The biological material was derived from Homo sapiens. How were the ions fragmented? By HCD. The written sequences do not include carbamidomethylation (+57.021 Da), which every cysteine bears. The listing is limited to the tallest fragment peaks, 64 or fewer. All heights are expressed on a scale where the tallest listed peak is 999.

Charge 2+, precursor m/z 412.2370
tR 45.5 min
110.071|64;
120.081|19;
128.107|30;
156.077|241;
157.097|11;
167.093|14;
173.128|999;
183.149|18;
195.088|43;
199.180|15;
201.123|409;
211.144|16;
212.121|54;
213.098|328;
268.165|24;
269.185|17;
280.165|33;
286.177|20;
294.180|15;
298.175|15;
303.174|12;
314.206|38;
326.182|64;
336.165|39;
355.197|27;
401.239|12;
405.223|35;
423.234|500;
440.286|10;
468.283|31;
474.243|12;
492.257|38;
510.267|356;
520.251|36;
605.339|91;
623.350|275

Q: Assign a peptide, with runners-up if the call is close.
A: SLLSPLGH - 0.99

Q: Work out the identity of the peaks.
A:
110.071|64 Imm-H;
120.081|19 ?;
128.107|30 ?;
156.077|241 y1;
157.097|11 ?;
167.093|14 ?;
173.128|999 a2;
183.149|18 internal PL-CO;
195.088|43 y2-H2O;
199.180|15 ?;
201.123|409 b2;
211.144|16 internal PL;
212.121|54 y4²⁺;
213.098|328 y2;
268.165|24 internal PLG;
269.185|17 ?;
280.165|33 internal LSP-H2O;
286.177|20 ?;
294.180|15 ?;
298.175|15 internal LSP;
303.174|12 y6-H2O²⁺;
314.206|38 b3;
326.182|64 y3;
336.165|39 ?;
355.197|27 internal SPLG;
401.239|12 b4;
405.223|35 y4-H2O;
423.234|500 y4;
440.286|10 ?;
468.283|31 ?;
474.243|12 ?;
492.257|38 y5-H2O;
510.267|356 y5;
520.251|36 ?;
605.339|91 y6-H2O;
623.350|275 y6

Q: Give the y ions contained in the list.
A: y1, y2, y3, y4, y5 and y6.

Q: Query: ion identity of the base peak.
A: The ion a2 accounts for m/z 173.128: the first 2 residues (SL), charge 1+, minus CO.